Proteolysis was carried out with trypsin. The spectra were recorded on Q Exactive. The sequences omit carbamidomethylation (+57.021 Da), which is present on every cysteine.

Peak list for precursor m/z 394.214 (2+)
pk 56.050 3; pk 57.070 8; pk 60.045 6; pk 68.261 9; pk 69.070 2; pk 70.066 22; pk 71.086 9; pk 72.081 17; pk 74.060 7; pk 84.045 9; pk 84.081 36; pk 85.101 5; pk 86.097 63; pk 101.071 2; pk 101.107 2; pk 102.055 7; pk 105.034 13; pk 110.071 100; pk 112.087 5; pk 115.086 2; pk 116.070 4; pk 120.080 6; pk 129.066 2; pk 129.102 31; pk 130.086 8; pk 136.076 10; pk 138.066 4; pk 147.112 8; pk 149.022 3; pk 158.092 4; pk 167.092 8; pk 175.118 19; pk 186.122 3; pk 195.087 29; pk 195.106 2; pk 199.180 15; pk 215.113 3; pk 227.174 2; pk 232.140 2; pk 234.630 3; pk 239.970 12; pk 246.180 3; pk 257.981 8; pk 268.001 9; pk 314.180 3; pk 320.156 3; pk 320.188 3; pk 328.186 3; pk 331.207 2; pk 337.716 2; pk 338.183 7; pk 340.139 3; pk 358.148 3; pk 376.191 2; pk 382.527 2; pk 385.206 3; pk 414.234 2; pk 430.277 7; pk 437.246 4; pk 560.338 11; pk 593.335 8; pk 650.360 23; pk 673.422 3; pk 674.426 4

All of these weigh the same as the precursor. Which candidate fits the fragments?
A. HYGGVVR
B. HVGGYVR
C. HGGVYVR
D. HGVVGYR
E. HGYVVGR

Candidate E. b and y ions matched: 4 for A, 3 for B, 5 for C, 5 for D and 8 for E.

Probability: 99%
Labelled peaks:
y1 175.118
y2 232.140
y3 331.207
y4 430.277
y5 593.335
y6 650.360
b2 195.087
b3 358.148
y1-17 158.092
y2-17 215.113
y3-17 314.180
b3-18 340.139
a2 167.092
p-18^2 385.206
imm. V 72.081
imm. H 110.071
imm. R-17 112.087
imm. Y 136.076